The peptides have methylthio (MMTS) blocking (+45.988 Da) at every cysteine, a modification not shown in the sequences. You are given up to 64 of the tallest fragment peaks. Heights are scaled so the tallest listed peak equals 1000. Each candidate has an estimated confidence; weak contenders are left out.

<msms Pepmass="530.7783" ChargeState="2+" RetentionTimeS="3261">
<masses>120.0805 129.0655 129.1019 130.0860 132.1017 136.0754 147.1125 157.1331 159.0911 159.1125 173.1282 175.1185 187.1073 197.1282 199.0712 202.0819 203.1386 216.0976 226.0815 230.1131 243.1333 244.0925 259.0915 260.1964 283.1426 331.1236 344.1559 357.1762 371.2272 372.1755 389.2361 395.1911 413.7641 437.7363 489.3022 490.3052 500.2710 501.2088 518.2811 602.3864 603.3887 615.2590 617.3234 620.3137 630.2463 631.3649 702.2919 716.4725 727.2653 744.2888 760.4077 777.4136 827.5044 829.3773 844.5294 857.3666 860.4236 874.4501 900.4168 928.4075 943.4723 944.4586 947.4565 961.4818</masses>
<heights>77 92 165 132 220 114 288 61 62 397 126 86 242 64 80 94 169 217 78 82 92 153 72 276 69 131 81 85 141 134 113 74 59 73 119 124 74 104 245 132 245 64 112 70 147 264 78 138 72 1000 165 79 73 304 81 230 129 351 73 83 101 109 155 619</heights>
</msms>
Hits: {"VSNELEELK": "secure, 99%"}
Chemical formula: C45H77N11O18
Calculated mass: 1059.5448 Da
Error: -2.6 ppm
Bond coverage: 8 of 8
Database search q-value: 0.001
Protein: Uncharacterized protein (AXG93_4751s1330, A0A176VHF4)
Residues: 668-676
Protein's organism: Marchantia polymorpha
Measured neutral mass: 1059.542 Da
Stretches of unproven order: none
Fragment matches: 129.1019 (y1-H2O), 130.0860 (y1-NH3), 147.1125 (y1), 159.1125 (a2), 187.1073 (b2), 260.1964 (y2), 283.1426 (b3-H2O), 331.1236 (int(SNE)), 357.1762 (int(NEL)), 371.2272 (y3-H2O), 372.1755 (int(ELE)), 389.2361 (y3), 500.2710 (y4-H2O), 518.2811 (y4), 631.3649 (y5), 760.4077 (y6), 874.4501 (y7), 943.4723 (y8-H2O), 944.4586 (y8-NH3), 961.4818 (y8)

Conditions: Organism: Marchantia polymorpha. Cleaved with trypsin. Recorded with HCD fragmentation (instrument: Orbitrap Exploris 480).